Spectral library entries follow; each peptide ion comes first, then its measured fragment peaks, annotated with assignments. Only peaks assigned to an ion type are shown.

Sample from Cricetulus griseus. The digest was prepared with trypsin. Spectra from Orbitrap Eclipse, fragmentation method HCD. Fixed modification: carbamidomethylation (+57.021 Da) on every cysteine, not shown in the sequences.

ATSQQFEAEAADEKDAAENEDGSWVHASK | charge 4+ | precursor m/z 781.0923
```
• 234.144 = 328 "y2"
• 242.113 = 319 "b3-H2O"
• 243.133 = 157 "y6+++"
• 305.181 = 467 "y3"
• 344.155 = 370 "internal-SQQ"
• 407.711 = 164 "y7++"
• 436.222 = 273 "y8++"
• 442.241 = 823 "y4"
• 491.223 = 148 "internal-SQQF"
• 493.736 = 213 "y9++"
• 516.232 = 320 "b5"
• 541.308 = 360 "y5"
• 549.251 = 136 "y10-H2O++"
• 615.278 = 187 "y11++"
• 663.297 = 201 "b6"
• 679.801 = 151 "y12++"
• 727.390 = 409 "y6"
• 777.340 = 328 "y22+++"
• 863.379 = 203 "b8"
• 869.383 = 388 "y24+++"
• 871.436 = 826 "y8"
• 873.379 = 255 "b17-H2O++"
• 882.393 = 196 "b17++"
• 928.411 = 136 "y17-NH3++"
• 936.911 = 234 "y17++"
• 986.466 = 1000 "y9"
• 992.430 = 215 "b9"
• 994.434 = 314 "y18++"
• 1020.948 = 131 "y19-H2O++"
• 1029.955 = 426 "y19++"
• 1056.959 = 178 "y20-NH3++"
• 1065.472 = 724 "y20++"
• 1097.485 = 132 "y10-H2O"
• 1115.495 = 328 "y10"
• 1121.474 = 161 "y21-NH3++"
• 1130.000 = 433 "y21++"
• 1156.994 = 226 "y22-NH3++"
• 1165.517 = 565 "y22++"
• 1221.517 = 183 "y23-NH3++"
• 1229.544 = 404 "y11"
• 1230.028 = 356 "y23++"
• 1230.535 = 752 "y23++ isotope"
• 1303.569 = 243 "y24++"
• 1358.601 = 234 "y12"
• 1615.697 = 157 "y15"
```
Match confidence: 0.99

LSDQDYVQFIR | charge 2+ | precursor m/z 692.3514
```
• 173.128 = 327 "a2"
• 175.119 = 338 "y1"
• 183.113 = 91 "b2-H2O"
• 200.139 = 31 "internal-VQ-CO"
• 201.123 = 332 "b2"
• 203.066 = 104 "internal-SD"
• 216.098 = 33 "internal-DQ-CO"
• 228.133 = 42 "internal-VQ"
• 244.092 = 248 "internal-DQ"
• 279.097 = 36 "internal-DY"
• 288.201 = 184 "y2"
• 298.140 = 96 "b3-H2O"
• 316.150 = 117 "b3"
• 331.126 = 80 "internal-SDQ"
• 359.118 = 163 "internal-DQD"
• 418.242 = 39 "y3-NH3"
• 427.181 = 47 "b4-NH3"
• 435.271 = 368 "y3"
• 444.212 = 52 "b4"
• 446.153 = 144 "internal-SDQD"
• 522.179 = 33 "internal-DQDY"
• 525.772 = 100 "y8-H2O++"
• 541.225 = 49 "b5-H2O"
• 542.213 = 60 "b5-NH3"
• 546.306 = 65 "y4-NH3"
• 559.234 = 85 "b5"
• 563.328 = 766 "y4"
• 662.396 = 728 "y5"
• 683.345 = 51 "p-H2O++"
• 683.850 = 81 "p-H2O++ isotope"
• 722.301 = 38 "b6"
• 825.460 = 836 "y6"
• 940.487 = 1000 "y7"
• 1051.518 = 177 "y8-NH3"
• 1068.544 = 406 "y8"
• 1166.547 = 46 "y9-NH3"
• 1183.569 = 691 "y9"
• 1252.581 = 70 "y10-H2O"
• 1253.587 = 73 "y10-NH3"
• 1270.607 = 585 "y10"
```
Match confidence: 0.90

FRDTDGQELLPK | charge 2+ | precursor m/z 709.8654
```
• 147.112 = 141 "y1"
• 183.149 = 29 "internal-LP-CO"
• 211.144 = 23 "internal-LP"
• 226.155 = 178 "y2-H2O"
• 227.136 = 11 "y2-NH3"
• 244.165 = 1000 "y2"
• 287.150 = 24 "b2-NH3"
• 304.176 = 13 "b2"
• 357.249 = 69 "y3"
• 410.681 = 31 "b7++"
• 419.204 = 25 "b3"
• 466.197 = 20 "b8-H2O++"
• 466.692 = 34 "b8-NH3++"
• 470.332 = 21 "y4"
• 475.204 = 123 "b8++"
• 523.238 = 12 "b9-NH3++"
• 531.745 = 31 "b9++"
• 588.281 = 14 "b10++"
• 635.278 = 127 "b5"
• 692.303 = 23 "b6"
• 700.867 = 13 "p-H2O++"
• 784.449 = 47 "y7"
• 820.359 = 60 "b7"
• 921.402 = 31 "a8"
• 949.399 = 335 "b8"
• 1034.485 = 54 "a9"
• 1045.458 = 12 "b9-NH3"
• 1046.460 = 13 "b9-NH3 isotope"
• 1062.482 = 309 "b9"
• 1115.563 = 14 "y10"
• 1147.570 = 282 "a10"
• 1175.566 = 644 "b10"
```
Match confidence: 0.99